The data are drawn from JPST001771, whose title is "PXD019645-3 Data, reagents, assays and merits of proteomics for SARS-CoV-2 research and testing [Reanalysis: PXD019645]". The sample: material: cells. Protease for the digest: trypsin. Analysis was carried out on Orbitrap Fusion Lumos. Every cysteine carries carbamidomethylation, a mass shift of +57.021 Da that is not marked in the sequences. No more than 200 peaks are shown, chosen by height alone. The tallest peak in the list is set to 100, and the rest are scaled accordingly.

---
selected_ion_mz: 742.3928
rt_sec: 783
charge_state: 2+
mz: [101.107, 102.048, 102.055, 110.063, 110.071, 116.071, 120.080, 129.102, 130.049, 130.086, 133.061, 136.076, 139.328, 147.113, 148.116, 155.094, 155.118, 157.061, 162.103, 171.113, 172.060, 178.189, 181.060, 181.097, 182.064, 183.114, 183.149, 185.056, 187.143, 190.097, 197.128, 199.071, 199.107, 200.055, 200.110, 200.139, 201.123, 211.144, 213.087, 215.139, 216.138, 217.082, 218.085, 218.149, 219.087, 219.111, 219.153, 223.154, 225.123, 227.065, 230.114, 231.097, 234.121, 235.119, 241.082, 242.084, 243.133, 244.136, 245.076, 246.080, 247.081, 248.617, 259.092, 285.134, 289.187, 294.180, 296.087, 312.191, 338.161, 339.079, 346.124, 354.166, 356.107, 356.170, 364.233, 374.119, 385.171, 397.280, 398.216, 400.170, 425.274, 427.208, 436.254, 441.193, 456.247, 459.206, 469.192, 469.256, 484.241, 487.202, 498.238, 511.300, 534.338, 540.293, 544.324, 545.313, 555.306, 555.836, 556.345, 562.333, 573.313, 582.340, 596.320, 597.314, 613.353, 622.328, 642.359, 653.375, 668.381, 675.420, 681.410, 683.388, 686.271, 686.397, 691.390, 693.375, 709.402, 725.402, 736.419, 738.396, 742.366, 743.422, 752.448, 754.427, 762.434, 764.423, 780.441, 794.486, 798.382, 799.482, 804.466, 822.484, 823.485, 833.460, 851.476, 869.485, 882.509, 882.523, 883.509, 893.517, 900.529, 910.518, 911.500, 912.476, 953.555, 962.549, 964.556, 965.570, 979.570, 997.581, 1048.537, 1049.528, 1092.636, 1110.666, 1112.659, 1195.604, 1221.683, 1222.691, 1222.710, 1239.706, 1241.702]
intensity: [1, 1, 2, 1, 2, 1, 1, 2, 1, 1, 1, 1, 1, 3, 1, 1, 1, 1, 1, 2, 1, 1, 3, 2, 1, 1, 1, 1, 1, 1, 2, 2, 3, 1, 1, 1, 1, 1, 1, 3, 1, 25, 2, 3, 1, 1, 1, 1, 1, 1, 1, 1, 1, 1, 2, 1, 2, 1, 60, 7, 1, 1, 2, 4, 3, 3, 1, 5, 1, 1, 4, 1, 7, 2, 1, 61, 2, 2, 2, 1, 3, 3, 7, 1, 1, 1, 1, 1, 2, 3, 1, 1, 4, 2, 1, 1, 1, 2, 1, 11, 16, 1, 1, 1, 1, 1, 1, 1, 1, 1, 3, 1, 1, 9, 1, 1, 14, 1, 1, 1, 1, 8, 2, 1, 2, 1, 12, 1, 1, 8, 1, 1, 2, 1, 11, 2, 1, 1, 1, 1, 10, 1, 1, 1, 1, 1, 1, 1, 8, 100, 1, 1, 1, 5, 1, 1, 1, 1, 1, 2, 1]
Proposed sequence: DEELPTLLHFAAK (prob. 99%)
Elemental formula: C68H106N16O21 | Calculated monoisotopic mass: 1482.7718 Da | Share of listed intensity explained: 81% | Backbone bonds with an ion: 11 of 12 | Residues the ladder does not order: D1-E2
Assignments:
147.113: y1+
218.149: y2+
289.187: y3+
436.254: y4+
573.313: y5+
686.397: y6+
799.482: y7+
900.529: y8+
997.581: y9+
1110.666: y10+
555.836: y10++
1239.706: y11+
245.076: b2+
374.119: b3+
487.202: b4+
798.382: b7+
1048.537: b9+
1195.604: b10+
129.102: y1-H2O+
130.086: y1-NH3+
200.139: y2-H2O+
201.123: y2-NH3+
882.523: y8-H2O+
979.570: y9-H2O+
1222.691: y11-NH3+
227.065: b2-H2O+
356.107: b3-H2O+
469.192: b4-H2O+
217.082: a2+
346.124: a3+
459.206: a4+
171.113: internal PT-CO
181.097: internal PT-H2O
183.149: internal LP-CO
187.143: internal TL-CO
197.128: internal TL-H2O
199.107: internal PT
211.144: internal LP
215.139: internal TL
219.111: internal FA
225.123: internal EL-H2O
231.097: internal EE-CO
241.082: internal EE-H2O
243.133: internal EL
259.092: internal EE
285.134: internal HF
294.180: internal LPT-H2O
312.191: internal LPT
356.170: internal HFA
364.233: internal LLH
398.216: internal LHF
425.274: internal LPTL
427.208: internal HFAA
469.256: internal LHFA
511.300: internal LLHF
562.333: internal PTLLH
709.402: internal PTLLHF
101.107: imm K
102.055: imm E
110.071: imm H
120.080: imm F
148.116: y1+ 13C
200.110: internal PT 13C
218.085: a2+ 13C
219.087: a2+ 13C2
219.153: y2+ 13C
242.084: internal EE-H2O 13C
244.136: internal EL 13C
246.080: b2+ 13C
247.081: b2+ 13C2